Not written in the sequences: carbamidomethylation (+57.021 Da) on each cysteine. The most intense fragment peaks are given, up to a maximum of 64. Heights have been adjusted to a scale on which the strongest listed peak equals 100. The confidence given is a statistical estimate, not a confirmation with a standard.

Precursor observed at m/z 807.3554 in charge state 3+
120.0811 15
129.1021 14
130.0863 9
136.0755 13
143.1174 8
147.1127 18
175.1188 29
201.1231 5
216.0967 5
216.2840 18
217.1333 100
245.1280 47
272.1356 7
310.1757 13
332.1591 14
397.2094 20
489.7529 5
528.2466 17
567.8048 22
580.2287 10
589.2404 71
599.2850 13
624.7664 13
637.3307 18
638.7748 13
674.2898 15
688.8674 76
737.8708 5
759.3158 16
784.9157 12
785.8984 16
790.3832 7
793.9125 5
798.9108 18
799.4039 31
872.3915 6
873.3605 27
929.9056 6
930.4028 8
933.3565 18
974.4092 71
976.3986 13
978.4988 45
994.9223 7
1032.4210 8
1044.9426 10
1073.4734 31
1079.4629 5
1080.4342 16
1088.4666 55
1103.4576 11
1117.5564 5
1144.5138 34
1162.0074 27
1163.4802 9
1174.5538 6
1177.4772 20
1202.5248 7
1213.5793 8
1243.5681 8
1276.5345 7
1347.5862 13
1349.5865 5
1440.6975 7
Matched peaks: {"immonium F": 120.0811, "y1-H2O": 129.1021, "y1-NH3": 130.0863, "immonium Y": 136.0755, "y1": 147.1127, "internal VT": 201.1231, "internal TN": 216.0967, "a2": 217.1333, "b2": 245.1280, "internal DR": 272.1356, "y2": 310.1757, "b3": 332.1591, "y3": 397.2094, "y4": 528.2466, "b10-H2O(2+)": 580.2287, "b10(2+)": 589.2404, "y5": 599.2850, "b11(2+)": 638.7748, "b12(2+)": 674.2898, "y6": 759.3158, "y15(2+)": 872.3915, "y7": 873.3605, "y16(2+)": 929.9056, "b8-H2O": 930.4028, "y8": 974.4092, "y18(2+)": 1044.9426, "y9": 1073.4734, "y19-H2O(2+)": 1079.4629, "y19(2+)": 1088.4666, "y10": 1144.5138, "y20(2+)": 1162.0074, "b10": 1177.4772, "y11": 1243.5681, "b11": 1276.5345, "b12": 1347.5862}
Call: PFSTEDRDNDVAVTNCAMSYK (very strong, 99%)
Modifications: only the fixed ones | Elemental formula: C100H154N28O38S2 | Calculated monoisotopic mass: 2419.0420 Da | Precursor mass error: +1.0 ppm | Explained intensity: 63% | Cleavages seen: 16 of 20 | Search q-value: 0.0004 | Protein: Tenascin-R (TNR, Q92752) | Residues: 1275-1295 | Protein's organism: Homo sapiens | Observed mass: 2419.044 Da | Residues whose order the peaks leave open: T4-E5, R7-D10

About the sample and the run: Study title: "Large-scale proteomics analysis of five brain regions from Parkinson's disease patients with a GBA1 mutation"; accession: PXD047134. The biological material was derived from Homo sapiens. Tissue lysed in 5% SDS, S-Trap digestion with trypsin, nanoUPLC C18 (T3 HSS) 150 min gradient, Q Exactive HFX, data-dependent acquisition Top20. Sample conditions: material: brain tissue; clinical group: idiopathic Parkinson's disease. Enzyme used for proteolysis: trypsin. Fragmentation = HCD.